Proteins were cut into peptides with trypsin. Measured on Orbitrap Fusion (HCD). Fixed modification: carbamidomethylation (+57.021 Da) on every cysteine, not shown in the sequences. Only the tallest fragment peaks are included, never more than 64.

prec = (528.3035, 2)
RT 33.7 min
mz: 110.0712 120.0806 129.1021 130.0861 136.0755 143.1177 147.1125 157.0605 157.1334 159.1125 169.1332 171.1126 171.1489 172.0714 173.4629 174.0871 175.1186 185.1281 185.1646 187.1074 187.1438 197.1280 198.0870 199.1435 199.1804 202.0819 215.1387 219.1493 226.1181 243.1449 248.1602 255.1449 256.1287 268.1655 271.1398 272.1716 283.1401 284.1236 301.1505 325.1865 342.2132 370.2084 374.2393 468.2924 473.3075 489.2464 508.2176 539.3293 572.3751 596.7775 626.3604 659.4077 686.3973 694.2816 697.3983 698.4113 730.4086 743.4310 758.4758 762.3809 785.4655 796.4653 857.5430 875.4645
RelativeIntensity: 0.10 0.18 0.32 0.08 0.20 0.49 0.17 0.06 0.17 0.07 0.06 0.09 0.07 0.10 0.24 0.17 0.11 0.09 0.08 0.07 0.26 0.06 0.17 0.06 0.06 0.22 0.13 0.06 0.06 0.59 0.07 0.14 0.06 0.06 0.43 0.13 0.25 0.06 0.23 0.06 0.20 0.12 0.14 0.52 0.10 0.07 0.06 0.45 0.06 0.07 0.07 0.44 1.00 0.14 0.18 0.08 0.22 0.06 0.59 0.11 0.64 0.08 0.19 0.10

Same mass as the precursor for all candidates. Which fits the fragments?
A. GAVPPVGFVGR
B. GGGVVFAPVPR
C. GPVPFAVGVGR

B
Totals of matched b and y ions: 2 for A, 9 for B and 1 for C.

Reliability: 0.99
Annotated peaks: 686.3973: y6; 785.4655: y7; 243.1449: a4; 468.2924: y4; 539.3293: y5; 271.1398: b4; 342.2132: a5; 120.0806: immonium F; 255.1449: y2-NH3; 272.1716: y2; 370.2084: b5; 175.1186: y1; 172.0714: b3; 268.1655: int APV